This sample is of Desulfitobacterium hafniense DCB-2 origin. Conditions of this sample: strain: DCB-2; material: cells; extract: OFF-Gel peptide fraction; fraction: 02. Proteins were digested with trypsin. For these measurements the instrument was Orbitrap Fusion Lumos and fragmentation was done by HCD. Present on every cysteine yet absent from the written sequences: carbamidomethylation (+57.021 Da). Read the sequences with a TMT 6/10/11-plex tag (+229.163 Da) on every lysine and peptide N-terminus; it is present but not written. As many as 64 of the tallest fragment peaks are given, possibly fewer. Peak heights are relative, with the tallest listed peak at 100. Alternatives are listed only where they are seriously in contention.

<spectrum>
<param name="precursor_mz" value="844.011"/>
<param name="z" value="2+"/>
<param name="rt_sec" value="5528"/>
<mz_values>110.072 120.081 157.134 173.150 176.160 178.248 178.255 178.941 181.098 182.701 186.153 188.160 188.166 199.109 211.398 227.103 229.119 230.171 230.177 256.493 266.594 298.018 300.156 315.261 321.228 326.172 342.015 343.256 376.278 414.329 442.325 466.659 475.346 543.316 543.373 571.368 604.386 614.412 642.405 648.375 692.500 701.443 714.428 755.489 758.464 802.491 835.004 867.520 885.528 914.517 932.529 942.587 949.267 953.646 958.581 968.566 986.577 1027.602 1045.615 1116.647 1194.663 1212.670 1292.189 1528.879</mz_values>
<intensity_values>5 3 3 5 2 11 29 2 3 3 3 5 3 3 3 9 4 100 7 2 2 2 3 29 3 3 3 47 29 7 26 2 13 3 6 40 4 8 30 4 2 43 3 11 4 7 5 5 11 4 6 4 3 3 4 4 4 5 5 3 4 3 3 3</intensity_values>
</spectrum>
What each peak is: none made
Ranking: no peptide assigned
Measured neutral mass: 1686.007 Da